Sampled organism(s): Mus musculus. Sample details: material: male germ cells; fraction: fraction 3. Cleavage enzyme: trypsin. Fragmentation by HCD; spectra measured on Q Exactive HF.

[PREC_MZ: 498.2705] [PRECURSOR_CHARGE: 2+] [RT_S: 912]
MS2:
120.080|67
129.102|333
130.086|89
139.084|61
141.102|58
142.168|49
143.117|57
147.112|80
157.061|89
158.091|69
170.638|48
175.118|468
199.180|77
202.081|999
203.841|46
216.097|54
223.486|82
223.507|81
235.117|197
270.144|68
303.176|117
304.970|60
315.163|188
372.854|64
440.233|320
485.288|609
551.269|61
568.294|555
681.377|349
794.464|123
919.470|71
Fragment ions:
175.118 → y1 +R
303.176 → y2 +Q
440.233 → y3 +H
568.294 → y4 +Q
681.377 → y5 +I
794.464 → y6 +L
202.081 → b2 +SN
315.163 → b3 +L
158.091 → y1-NH3
551.269 → y4-NH3
Assignment: SNLIQHQR
Certainty: good
Other candidates: SNLLQHQR (speculative)
Mods: none
Chemical formula: C41H70N16O13
Error: -4.4 ppm
Bonds covered: 6 of 7
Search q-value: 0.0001